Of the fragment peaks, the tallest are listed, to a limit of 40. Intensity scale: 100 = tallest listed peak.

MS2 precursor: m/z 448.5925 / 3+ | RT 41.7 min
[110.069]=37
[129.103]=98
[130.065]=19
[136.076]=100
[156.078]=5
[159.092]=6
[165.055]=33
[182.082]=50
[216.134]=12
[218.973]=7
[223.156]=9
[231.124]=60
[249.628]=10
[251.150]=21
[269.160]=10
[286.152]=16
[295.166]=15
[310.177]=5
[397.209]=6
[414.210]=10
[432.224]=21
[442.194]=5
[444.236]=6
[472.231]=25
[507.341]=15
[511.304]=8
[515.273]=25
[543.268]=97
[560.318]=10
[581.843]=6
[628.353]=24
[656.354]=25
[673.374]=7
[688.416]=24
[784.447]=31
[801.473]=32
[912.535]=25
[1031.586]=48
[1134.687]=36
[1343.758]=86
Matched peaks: Imm-Y (136.076); Imm-W (159.092); y1 (182.082); HL-CO internal (223.156); HL internal (251.150); b2 (286.152); y2 (295.166); y3 (432.224); a3 (444.236); b3 (472.231); IKKH internal (507.341); a4 (515.273); b4 (543.268); y4 (560.318); b9^2+ (581.843); a5 (628.353); b5 (656.354); y5 (688.416); b6 (784.447); b7 (912.535); b8-H2O (1031.586); p (1343.758)
Rank 1: REWAIKKHLY
Reliability: firm, 99%
Precursor error: +3.5 ppm
Matched intensity: 63%
Backbone bonds with an ion: 8 of 9
Protein: Large ribosomal subunit protein uL18m (MRPL18, Q9H0U6)
Observed mass: 1342.756 Da
Residues the ladder does not order: R1-E2

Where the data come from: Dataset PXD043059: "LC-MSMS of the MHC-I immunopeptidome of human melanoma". Sample: Homo sapiens. Recorded for this sample: extract: MHC class I immunoprecipitated peptides. Which protease was used? None; the peptides were measured undigested. Mass spectrometer: orbitrap.